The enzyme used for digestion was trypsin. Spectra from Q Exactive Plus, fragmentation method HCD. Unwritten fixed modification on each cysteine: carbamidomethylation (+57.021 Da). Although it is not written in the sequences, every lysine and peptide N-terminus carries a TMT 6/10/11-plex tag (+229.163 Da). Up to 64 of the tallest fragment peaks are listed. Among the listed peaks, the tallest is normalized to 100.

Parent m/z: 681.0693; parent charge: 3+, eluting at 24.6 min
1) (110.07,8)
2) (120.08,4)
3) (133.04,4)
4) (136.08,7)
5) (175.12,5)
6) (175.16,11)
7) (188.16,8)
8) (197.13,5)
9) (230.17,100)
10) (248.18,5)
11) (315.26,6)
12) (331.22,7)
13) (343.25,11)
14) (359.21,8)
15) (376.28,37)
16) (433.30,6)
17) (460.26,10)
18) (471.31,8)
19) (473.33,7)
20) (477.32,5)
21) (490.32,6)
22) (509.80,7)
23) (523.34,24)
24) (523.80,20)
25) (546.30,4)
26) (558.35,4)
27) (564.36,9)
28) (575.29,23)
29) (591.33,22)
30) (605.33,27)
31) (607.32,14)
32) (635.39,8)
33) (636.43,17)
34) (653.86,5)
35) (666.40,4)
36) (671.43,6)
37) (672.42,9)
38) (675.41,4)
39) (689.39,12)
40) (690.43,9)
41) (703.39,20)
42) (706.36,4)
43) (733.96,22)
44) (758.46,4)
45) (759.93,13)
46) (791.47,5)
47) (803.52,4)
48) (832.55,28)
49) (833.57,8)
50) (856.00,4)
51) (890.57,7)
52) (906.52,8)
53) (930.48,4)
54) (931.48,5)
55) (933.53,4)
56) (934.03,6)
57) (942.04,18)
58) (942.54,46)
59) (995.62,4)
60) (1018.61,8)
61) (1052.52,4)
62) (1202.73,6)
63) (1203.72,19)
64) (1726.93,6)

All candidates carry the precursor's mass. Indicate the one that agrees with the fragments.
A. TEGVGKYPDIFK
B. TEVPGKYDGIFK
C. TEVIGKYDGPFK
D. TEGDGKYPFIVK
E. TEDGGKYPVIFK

(E)

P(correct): 0.99
Assigned peaks: y1 +K (376.28), y2 +F (523.34), y3 +I (636.43), y5 +PV (832.55), y6 +Y (995.62), y9++ +GGK (733.96), y10++ +D (791.47), y11++ +E (856.00), b1 +T (331.22), b2 +E (460.26), b3 +D (575.29), b6++ +GGK (523.80), b7++ +Y (605.33), b8++ +P (653.86), b9++ +V (703.39), b10++ +I (759.93), immonium F (120.08), immonium Y (136.08), whole tag (230.17)